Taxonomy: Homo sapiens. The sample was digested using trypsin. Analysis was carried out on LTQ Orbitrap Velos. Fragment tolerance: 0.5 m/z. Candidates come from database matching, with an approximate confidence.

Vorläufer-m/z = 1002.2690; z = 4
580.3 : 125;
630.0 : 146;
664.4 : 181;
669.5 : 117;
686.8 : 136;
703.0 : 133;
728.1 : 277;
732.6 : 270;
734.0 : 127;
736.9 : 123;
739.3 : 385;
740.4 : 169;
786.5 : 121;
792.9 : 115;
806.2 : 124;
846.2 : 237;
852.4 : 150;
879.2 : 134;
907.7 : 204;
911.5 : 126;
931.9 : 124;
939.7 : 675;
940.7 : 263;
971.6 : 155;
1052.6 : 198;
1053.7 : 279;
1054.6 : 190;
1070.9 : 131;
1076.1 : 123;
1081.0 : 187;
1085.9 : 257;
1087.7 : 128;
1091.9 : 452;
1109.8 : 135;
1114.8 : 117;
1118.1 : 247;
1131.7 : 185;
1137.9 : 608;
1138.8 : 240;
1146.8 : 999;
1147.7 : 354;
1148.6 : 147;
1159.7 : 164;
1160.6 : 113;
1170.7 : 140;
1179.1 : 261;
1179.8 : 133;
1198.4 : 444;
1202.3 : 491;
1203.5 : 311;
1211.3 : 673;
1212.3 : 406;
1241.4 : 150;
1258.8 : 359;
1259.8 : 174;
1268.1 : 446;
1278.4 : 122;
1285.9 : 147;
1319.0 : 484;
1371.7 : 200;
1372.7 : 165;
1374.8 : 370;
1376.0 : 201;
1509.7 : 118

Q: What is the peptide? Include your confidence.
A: GVQIQAHPSQLVLTLEGEDLGELDKAM[Oxidation]QHISYLNSR
Estimated confidence: 0.99

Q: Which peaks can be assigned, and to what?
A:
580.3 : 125 b6-NH3 or b11(2+);
630.0 : 146 b12(2+);
664.4 : 181 none;
669.5 : 117 none;
686.8 : 136 none;
703.0 : 133 y18(3+);
728.1 : 277 none;
732.6 : 270 y12(2+);
734.0 : 127 none;
736.9 : 123 b14(2+);
739.3 : 385 y6;
740.4 : 169 y6 13C;
786.5 : 121 none;
792.9 : 115 none;
806.2 : 124 none;
846.2 : 237 none;
852.4 : 150 y7;
879.2 : 134 none;
907.7 : 204 none;
911.5 : 126 none;
931.9 : 124 none;
939.7 : 675 y16(2+);
940.7 : 263 none;
971.6 : 155 none;
1052.6 : 198 none;
1053.7 : 279 y18(2+);
1054.6 : 190 none;
1070.9 : 131 none;
1076.1 : 123 none;
1081.0 : 187 none;
1085.9 : 257 none;
1087.7 : 128 none;
1091.9 : 452 y29(3+);
1109.8 : 135 none;
1114.8 : 117 none;
1118.1 : 247 y19(2+);
1131.7 : 185 none;
1137.9 : 608 none;
1138.8 : 240 none;
1146.8 : 999 y20(2+);
1147.7 : 354 none;
1148.6 : 147 none;
1159.7 : 164 b11;
1160.6 : 113 b11 13C;
1170.7 : 140 none;
1179.1 : 261 none;
1179.8 : 133 none;
1198.4 : 444 none;
1202.3 : 491 none;
1203.5 : 311 none;
1211.3 : 673 y21(2+);
1212.3 : 406 none;
1241.4 : 150 none;
1258.8 : 359 b12;
1259.8 : 174 b12 13C;
1268.1 : 446 y22(2+);
1278.4 : 122 none;
1285.9 : 147 none;
1319.0 : 484 none;
1371.7 : 200 b13 or b26(2+);
1372.7 : 165 none;
1374.8 : 370 y24(2+);
1376.0 : 201 none;
1509.7 : 118 b28(2+)

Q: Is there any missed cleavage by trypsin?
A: The enzyme failed to cut after K25, giving a count of 1.